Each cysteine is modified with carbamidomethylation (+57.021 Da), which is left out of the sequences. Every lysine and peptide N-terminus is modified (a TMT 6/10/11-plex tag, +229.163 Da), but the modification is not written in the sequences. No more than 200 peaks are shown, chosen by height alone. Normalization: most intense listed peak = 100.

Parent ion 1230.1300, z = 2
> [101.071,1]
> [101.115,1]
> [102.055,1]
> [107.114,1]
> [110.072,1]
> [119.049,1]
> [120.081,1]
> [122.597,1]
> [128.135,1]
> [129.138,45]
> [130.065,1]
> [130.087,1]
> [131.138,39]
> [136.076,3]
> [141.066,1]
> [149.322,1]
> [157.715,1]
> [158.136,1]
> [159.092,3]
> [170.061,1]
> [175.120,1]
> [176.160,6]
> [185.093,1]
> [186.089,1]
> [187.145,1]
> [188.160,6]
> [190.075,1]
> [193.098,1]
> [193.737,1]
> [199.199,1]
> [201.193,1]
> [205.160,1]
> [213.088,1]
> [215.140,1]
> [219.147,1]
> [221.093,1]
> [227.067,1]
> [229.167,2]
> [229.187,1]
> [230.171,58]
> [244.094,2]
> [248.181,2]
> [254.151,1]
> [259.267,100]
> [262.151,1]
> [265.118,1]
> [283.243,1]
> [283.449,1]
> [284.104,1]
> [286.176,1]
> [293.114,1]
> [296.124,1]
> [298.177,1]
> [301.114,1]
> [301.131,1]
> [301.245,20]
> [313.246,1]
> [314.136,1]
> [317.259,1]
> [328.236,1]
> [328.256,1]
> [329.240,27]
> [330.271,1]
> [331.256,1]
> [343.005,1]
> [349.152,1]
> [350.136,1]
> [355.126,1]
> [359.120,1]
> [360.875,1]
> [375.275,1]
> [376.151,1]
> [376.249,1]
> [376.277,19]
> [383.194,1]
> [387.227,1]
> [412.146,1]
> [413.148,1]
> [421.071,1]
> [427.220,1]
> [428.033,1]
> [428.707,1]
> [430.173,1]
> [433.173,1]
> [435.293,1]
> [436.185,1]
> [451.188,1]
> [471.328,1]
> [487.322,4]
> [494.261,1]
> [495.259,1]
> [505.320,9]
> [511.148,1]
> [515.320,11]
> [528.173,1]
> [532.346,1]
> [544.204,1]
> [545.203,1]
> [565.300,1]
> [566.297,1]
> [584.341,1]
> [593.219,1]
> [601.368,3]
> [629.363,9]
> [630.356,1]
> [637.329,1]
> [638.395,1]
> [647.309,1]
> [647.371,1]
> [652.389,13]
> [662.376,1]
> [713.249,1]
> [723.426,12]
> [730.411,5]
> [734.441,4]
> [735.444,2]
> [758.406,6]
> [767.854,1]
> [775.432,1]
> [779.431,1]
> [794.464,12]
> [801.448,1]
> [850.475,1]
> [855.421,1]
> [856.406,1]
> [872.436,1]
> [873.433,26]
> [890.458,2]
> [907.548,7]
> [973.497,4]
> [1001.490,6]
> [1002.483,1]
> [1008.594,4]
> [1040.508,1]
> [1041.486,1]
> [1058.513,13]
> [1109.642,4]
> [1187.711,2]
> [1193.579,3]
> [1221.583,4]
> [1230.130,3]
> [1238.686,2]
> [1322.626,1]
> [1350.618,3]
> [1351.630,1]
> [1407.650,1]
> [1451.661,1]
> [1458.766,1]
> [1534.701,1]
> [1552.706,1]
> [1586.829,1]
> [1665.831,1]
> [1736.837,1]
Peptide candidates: {"VWNEDQGYETTLAAFEK": "99%"}
Modifications: only the fixed ones
Chemical formula: C106[13C]8H169N23[15N]2O35
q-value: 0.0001
Protein match: Glyoxal reductase (yvgN, O32210)
Position in protein: 80-96
Organism: Bacillus subtilis
Measured neutral mass: 2458.245 Da
Fragment ions:
intact tag 230.17
reporter 129.14
reporter 131.14
b1 329.24
b5 873.43
a1 301.25
y1 376.28
y3 652.39
b7 1058.51
y5 794.46
y4 723.43
b2 515.32
b3 629.36
y2 505.32
y6 907.55
b4 758.41
b6 1001.49
a4 730.41
y8 1109.64
y7 1008.59
a2 487.32
a6 973.50
b8 1221.58
b9 1350.62
a8 1193.58
immonium Y 136.08
precursor^2 1230.13
a3 601.37
immonium W 159.09
y9 1238.69
int. NE 244.09
y12 1586.83
y11 1458.77
a9 1322.63
b5-NH3 856.41
int. WNE 430.17
reporter 128.14
int. YE 293.11
b10 1451.66
b11-H2O 1534.70
b9 isotope 1351.63
int. WN 301.13
b7-NH3 1041.49
b13 1736.84
b11 1552.71
int. GY-CO 193.10
int. DQG 301.11
b5-H2O 855.42
b7-H2O 1040.51
immonium F 120.08
int. NED 359.12
int. GY 221.09
int. TLA 286.18
int. YE-CO 265.12
int. TL-CO 187.15
int. GYE 350.14
int. WNED 545.20
int. TTLA 387.23
int. QGY 349.15
int. TL 215.14
immonium E 102.06
immonium Q 101.07
int. QG 186.09

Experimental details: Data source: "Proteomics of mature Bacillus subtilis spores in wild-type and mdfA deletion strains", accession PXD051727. Organism: Bacillus subtilis PY79. The sample: strain: PY79; material: mature spores; extract: high pH reversed-phase peptide fraction; fraction: 4. Digestion enzyme: trypsin. For these measurements the instrument was Orbitrap Fusion.